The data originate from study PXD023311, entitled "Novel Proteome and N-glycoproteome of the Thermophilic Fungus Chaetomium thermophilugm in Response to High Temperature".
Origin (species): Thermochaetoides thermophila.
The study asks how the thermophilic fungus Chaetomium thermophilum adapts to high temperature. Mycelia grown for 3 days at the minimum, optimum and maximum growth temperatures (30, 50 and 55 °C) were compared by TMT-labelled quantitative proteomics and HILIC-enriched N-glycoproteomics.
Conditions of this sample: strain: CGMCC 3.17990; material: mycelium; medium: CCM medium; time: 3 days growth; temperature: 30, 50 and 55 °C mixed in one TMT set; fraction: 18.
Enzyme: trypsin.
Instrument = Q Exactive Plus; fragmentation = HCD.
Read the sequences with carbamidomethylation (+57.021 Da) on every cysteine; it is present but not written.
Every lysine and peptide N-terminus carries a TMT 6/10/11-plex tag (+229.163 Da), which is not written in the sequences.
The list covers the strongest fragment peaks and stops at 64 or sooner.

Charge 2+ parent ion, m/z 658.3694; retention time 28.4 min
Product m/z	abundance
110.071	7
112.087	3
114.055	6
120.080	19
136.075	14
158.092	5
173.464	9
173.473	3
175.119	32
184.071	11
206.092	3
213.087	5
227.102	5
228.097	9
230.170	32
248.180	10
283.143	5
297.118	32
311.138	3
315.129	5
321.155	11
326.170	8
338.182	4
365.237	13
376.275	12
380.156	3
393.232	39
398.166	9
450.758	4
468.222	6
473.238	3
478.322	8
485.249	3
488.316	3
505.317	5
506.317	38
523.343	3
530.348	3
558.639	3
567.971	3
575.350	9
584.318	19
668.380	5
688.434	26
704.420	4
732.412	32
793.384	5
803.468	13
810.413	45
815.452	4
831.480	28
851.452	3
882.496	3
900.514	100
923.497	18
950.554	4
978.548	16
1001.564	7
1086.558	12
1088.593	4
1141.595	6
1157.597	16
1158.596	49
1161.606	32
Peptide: YIPEVFYR (90%)
Mods: only the fixed ones | Elemental formula: C62[13C]4H95N12[15N]O15 | Bonds covered: 6 of 7 | From protein: Nuclear protein localization protein 4 (CTHT_0009420, G0S0B4) | Position in protein: 460-467 | Order not fixed by the main ion series: P3-E4
Identified fragments:
* 175.119 = y1+
* 338.182 = y2+
* 485.249 = y3+
* 584.318 = y4+
* 810.413 = y6+
* 923.497 = y7+
* 393.232 = b1+
* 506.317 = b2+
* 732.412 = b4+
* 831.480 = b5+
* 978.548 = b6+
* 158.092 = y1-NH3+
* 321.155 = y2-NH3+
* 468.222 = y3-NH3+
* 793.384 = y6-NH3+
* 365.237 = a1+
* 478.322 = a2+
* 704.420 = a4+
* 950.554 = a6+
* 227.102 = internal PE
* 283.143 = internal FY-CO
* 311.138 = internal FY
* 326.170 = internal PEV
* 473.238 = internal PEVF
* 112.087 = Imm-R-NH3
* 120.080 = Imm-F
* 136.075 = Imm-Y
* 230.170 = intact tag